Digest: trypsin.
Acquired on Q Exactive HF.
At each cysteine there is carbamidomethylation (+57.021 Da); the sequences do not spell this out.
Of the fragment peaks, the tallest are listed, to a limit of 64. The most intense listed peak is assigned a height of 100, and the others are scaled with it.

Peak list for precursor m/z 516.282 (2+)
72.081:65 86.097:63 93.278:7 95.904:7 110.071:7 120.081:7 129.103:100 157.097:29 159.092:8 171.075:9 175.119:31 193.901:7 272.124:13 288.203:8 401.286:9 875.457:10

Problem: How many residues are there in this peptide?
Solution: The peptide has 9 residues.

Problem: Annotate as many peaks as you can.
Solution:
72.081,immonium V
86.097,immonium L/I
129.103,a2
157.097,b2
175.119,y1
272.124,b3
288.203,y2
401.286,y3
875.457,y7

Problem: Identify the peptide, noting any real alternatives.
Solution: GVDMLDIIR
Chance of being right: 99%
Lower-ranked matches: none

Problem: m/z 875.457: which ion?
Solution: m/z 875.457 = y7; the last 7 residues (DMLDIIR), charge 1+.

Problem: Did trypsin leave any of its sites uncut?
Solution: It has none.